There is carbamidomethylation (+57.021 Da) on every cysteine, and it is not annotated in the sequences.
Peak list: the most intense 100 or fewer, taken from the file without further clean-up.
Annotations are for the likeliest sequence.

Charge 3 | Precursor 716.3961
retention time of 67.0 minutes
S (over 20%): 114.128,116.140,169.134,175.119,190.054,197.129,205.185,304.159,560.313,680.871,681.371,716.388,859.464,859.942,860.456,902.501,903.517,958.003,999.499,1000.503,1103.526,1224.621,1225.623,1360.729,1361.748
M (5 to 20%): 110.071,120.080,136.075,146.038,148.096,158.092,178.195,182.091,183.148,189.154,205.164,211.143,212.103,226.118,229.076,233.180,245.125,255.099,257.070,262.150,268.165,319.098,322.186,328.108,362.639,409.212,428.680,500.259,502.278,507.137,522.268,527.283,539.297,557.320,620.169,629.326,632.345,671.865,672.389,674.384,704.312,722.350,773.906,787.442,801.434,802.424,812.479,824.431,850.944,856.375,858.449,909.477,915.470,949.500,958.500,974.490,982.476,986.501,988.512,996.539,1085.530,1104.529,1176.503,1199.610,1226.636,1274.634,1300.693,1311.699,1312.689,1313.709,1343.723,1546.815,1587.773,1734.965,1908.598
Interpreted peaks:
175.119 y1 +R
262.150 y2 +S
560.313 y5 +GQI
859.464 y8 +GLE
974.490 y9 +D
1103.526 y10 +E
632.345 y11^2 +K[+32.0564]
1360.729 y12 +P
680.871 y12^2
1546.815 y14 +GE
773.906 y14^2
824.431 y15^2 +T
859.942 y16^2 +A
909.477 y17^2 +V
958.003 y18^2 +P
233.180 b2 +[+32.0564]-SL
787.442 b8
158.092 y1-NH3
245.125 y2-NH3
1085.530 y10-H2O
1343.723 y12-NH3
671.865 y12-H2O^2
850.944 y16-H2O^2
949.500 y18-NH3^2
205.185 a2
169.134 int. PV-CO
183.148 int. LP-CO
197.129 int. PV
211.143 int. LP
268.165 int. PVA
502.278 int. PK[+32.0564]ED
672.389 int. PK[+32.0564]EDGL
681.371 y12^2+i
958.500 y18^2+i
1104.529 y10+i
Plausible peptides:
1. [+32.0564]-SLPVATGEPK[+32.0564]EDGLEGQISR, 0.90
Mods: a deuterated dimethyl label on the N-terminus and a deuterated dimethyl label on K10; Theoretical neutral mass: 2146.1721 Da; Precursor mass error: -2.6 ppm; Bond coverage: 13 of 19; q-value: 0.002; Protein: N-terminal EF-hand calcium-binding protein 2 (Necab2, Q91ZP9); Protein positions: 238-257; Protein's organism: Mus musculus; Measured neutral mass: 2146.166 Da

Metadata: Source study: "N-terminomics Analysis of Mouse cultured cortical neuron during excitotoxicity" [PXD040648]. Sample from Mus musculus. Experimental condition: strain: C57BL/6; material: primary cortical neurons (embryonic, 7 days in vitro); medium: neurobasal medium with B27; extract: N-terminal peptide enrichment (TAILS); fraction: fraction 1. Protease for the digest: trypsin. MS2 spectra: HCD, acquired on LTQ Orbitrap.